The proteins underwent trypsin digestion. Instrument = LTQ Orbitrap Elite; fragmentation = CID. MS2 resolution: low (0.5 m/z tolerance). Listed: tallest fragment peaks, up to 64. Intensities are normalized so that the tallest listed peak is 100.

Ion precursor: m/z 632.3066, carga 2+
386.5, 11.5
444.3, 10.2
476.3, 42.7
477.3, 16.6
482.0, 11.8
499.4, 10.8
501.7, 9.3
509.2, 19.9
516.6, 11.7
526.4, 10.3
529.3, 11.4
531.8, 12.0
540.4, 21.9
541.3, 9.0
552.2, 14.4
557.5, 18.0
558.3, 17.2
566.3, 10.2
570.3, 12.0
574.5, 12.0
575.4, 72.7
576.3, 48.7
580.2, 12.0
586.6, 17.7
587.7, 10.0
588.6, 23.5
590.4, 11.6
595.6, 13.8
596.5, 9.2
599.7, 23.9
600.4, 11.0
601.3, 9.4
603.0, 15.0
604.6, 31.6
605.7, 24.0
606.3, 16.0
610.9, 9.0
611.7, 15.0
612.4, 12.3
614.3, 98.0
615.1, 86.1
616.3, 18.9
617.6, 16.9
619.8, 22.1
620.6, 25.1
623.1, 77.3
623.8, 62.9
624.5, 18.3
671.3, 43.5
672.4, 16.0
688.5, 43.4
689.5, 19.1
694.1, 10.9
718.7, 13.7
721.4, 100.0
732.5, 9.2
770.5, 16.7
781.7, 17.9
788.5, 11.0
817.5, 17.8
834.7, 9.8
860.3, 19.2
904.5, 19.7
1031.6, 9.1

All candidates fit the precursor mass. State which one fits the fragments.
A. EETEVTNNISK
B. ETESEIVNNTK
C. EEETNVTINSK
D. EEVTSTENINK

Answer: B

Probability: 99%
Assignments:
y4+: 476.3
y4+ M+1: 477.3
y5+: 575.4
precursor-H2O++: 623.1
b6-H2O+: 671.3
b6-H2O+ M+1: 672.4
y6+: 688.5
b7+: 788.5
y7+: 817.5
y8+: 904.5